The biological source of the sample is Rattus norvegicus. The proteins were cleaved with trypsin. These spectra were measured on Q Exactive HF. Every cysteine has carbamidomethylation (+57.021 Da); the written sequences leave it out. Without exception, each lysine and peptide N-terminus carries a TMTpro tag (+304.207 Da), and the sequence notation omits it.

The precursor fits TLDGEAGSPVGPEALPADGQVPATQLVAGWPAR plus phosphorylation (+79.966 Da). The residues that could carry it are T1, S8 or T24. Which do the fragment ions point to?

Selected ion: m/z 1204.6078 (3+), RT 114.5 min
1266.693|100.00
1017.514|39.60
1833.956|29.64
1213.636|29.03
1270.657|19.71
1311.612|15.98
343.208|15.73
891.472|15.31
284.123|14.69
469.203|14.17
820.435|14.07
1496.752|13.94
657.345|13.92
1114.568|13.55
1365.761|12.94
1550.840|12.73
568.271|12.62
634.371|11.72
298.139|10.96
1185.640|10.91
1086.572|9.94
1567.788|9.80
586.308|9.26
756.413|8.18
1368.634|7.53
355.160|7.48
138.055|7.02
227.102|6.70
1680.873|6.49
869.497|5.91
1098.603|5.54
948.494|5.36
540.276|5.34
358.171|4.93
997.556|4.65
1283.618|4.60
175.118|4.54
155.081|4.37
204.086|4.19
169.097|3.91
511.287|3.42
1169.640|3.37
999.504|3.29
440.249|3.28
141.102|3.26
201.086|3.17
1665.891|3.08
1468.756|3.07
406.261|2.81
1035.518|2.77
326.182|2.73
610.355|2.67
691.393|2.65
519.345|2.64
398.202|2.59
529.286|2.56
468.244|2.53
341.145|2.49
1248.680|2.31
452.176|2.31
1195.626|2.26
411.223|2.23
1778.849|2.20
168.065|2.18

On the basis of b3 at 634.371, b5 at 820.435 and b6 at 891.472, the site that fits is S8, not T1. What is seen for y12 at 1266.693, b10 at 1311.612 and y18 at 1833.956 fits S8 and does not fit T24. The answer is S8, corresponding to TLDGEAGS[+79.9663]PVGPEALPADGQVPATQLVAGWPAR.

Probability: 0.99
Annotation:
int(PA-CO) 141.102
int(GP) 155.081
int(PA) 169.097
y1 175.118
int(EA) 201.086
int(PE) 227.102
int(GPE) 284.123
int(PEA) 298.139
y3-NH3 326.182
int(PADG) 341.145
y3 343.208
int(GPEA) 355.160
int(PATQ) 398.202
b1 406.261
int(PEAL) 411.223
int(PADGQ) 469.203
int(PATQL) 511.287
b2 519.345
y4 529.286
int(PADGQV) 568.271
y5 586.308
int(PATQLV) 610.355
b3 634.371
y6 657.345
b4 691.393
y7 756.413
b5 820.435
y8 869.497
b6 891.472
b7 948.494
y9 997.556
b8-H3PO4 1017.514
y10 1098.603
b9-H3PO4 1114.568
y11 1169.640
b10-H3PO4 1213.636
y12-H2O 1248.680
y12 1266.693
b11-H3PO4 1270.657
a10 1283.618
b10 1311.612
y13 1365.761
b11 1368.634
b13-H3PO4 1496.752
y15 1550.840
b14-H3PO4 1567.788
b15-H3PO4 1680.873
b15 1778.849
y18 1833.956